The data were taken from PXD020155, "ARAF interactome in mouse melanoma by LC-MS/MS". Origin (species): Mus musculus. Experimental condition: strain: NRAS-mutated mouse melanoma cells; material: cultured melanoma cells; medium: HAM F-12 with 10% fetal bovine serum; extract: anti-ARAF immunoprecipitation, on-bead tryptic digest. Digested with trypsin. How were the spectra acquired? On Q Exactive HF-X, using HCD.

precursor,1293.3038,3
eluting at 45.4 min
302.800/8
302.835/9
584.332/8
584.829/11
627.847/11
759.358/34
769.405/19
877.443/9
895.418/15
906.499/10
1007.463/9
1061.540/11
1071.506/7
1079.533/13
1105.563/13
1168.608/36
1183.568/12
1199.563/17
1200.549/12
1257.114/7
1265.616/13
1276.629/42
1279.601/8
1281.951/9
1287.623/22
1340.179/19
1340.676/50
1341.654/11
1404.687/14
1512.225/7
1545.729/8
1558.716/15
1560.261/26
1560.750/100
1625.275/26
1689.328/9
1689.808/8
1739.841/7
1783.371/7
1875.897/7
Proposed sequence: KANSTQEPSQQPASSGASPLSASEGPESPGSSRPAVAGLR (toss-up)
Identified fragments:
584.332,y12++
584.829,y12++ M+1
627.847,y13++
759.358,b7+
769.405,y16++
877.443,y18++
1061.540,y22++
1071.506,b10+
1199.563,b11+
1279.601,b12-NH3+
1287.623,precursor-NH3+++
1340.179,y29++
1340.676,y29++ M+1
1560.261,y33++